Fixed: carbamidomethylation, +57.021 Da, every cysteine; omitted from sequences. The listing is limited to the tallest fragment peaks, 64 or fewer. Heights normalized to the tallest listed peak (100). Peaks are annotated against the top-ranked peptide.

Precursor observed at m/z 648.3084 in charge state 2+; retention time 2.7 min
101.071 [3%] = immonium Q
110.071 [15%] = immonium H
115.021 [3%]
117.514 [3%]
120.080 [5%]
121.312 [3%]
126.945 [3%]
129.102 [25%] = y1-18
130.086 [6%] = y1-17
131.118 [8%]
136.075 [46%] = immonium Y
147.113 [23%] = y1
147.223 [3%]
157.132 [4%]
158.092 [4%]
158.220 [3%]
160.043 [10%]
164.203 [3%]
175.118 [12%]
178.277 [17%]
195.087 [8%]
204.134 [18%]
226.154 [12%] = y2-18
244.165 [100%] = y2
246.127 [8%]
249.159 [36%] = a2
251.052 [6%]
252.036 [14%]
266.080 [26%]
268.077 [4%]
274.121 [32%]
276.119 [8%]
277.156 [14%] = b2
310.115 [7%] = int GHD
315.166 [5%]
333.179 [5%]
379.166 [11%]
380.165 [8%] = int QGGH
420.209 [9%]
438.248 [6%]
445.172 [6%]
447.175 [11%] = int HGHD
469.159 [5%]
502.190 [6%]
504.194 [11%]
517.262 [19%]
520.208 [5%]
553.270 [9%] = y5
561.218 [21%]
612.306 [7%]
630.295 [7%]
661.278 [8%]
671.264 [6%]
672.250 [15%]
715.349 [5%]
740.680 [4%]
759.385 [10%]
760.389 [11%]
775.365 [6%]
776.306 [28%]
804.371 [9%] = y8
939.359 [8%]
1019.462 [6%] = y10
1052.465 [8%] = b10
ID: LYSQGGHGHDPK [likely]
Precursor neutral mass: 1294.602 Da

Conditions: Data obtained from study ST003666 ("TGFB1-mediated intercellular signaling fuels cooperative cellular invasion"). This one is from Homo sapiens. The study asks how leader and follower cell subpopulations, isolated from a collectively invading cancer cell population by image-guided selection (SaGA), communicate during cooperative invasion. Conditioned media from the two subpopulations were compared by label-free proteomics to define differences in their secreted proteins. Sample conditions: material: conditioned medium; strain: follower subpopulation. Proteins were subjected to digestion with trypsin. Precursors were fragmented using HCD; instrument: Thermo Orbitrap Fusion Lumos Tribrid.